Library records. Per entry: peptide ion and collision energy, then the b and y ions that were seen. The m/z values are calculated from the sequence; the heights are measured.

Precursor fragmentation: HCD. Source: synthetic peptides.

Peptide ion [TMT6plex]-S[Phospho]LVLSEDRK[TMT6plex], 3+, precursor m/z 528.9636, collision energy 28
BEGIN PEAKS
266.692, 61 y2^2+
324.206, 100 y3^2+
376.276, 40 y1
388.727, 5 y4^2+
397.169, 22 b1
432.243, 18 y5^2+
488.785, 34 y6^2+
538.319, 20 y7^2+
594.861, 38 y8^2+
605.308, 9 b8^2+
609.321, 29 b3
722.405, 12 b4
938.480, 7 b6
1053.507, 6 b7
END PEAKS

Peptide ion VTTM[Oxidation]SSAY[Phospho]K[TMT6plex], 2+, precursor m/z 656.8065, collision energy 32
BEGIN PEAKS
201.123, 7 b2
302.171, 7 b3
376.276, 23 y1
389.191, 8 y4^2+
432.707, 8 y5^2+
449.206, 8 b4
506.225, 29 y6^2+
536.238, 3 b5
556.748, 30 y7^2+
607.272, 8 y8^2+
619.305, 47 y2
690.343, 67 y3
777.375, 73 y4
864.407, 100 y5
1011.442, 11 y6
1112.490, 5 y7
END PEAKS

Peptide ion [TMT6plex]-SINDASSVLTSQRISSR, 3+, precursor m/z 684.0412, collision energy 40
BEGIN PEAKS
175.119, 57 y1
262.151, 6 y2
317.202, 25 b1
349.183, 12 y3
417.233, 9 y7^2+
430.286, 16 b2
462.267, 20 y4
524.299, 4 y9^2+
544.329, 22 b3
573.833, 4 y10^2+
617.349, 9 y11^2+
659.356, 100 b4
660.865, 6 y12^2+
696.384, 67 y13^2+
730.393, 29 b5
746.427, 6 y6
753.897, 9 y14^2+
794.928, 7 b13^2+
810.919, 10 y15^2+
817.425, 36 b6
867.461, 13 y16^2+
904.457, 46 b7
934.506, 9 y8
938.502, 17 b16^2+
1003.526, 19 b8
1047.591, 7 y9
1116.610, 7 b9
1217.657, 7 b10
1304.690, 7 b11
1320.723, 4 y12
END PEAKS

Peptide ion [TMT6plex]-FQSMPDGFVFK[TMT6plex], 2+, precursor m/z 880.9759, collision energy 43
BEGIN PEAKS
376.276, 78 y1
377.239, 100 b1
505.297, 91 b2
523.344, 61 y2
592.329, 87 b3
622.413, 19 y3
723.370, 29 b4
769.481, 4 y4
826.502, 23 y5
935.449, 13 b6
992.471, 7 b7
1038.582, 14 y7
1139.539, 5 b8
1238.608, 2 b9
1256.655, 1 y9
END PEAKS

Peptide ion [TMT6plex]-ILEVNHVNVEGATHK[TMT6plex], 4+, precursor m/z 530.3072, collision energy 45
BEGIN PEAKS
257.171, 44 y2^2+
307.695, 9 y3^2+
343.213, 2 y4^2+
343.254, 35 b1
371.724, 6 y5^2+
376.276, 100 y1
436.245, 3 y6^2+
456.338, 33 b2
468.279, 30 b6^2+
485.780, 1 y7^2+
513.335, 42 y2
517.813, 8 b7^2+
542.801, 2 y8^2+
574.835, 17 b8^2+
585.381, 79 b3
614.382, 15 y3
624.369, 3 b9^2+
684.449, 37 b4
688.890, 1 b10^2+
717.401, 2 b11^2+
742.441, 13 y5
798.492, 74 b5
871.484, 8 y6
935.551, 4 b6
970.552, 1 y7
1084.595, 1 y8
END PEAKS

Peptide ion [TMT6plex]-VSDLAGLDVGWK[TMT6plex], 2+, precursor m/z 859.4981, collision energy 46
BEGIN PEAKS
329.239, 28 b1
376.276, 30 y1
416.271, 13 b2
531.298, 100 b3
562.355, 9 y2
619.377, 15 y3
644.382, 18 b4
715.419, 12 b5
718.445, 9 y4
772.440, 13 b6
833.472, 2 y5
885.524, 2 b7
1000.551, 12 b8
1003.577, 1 y7
END PEAKS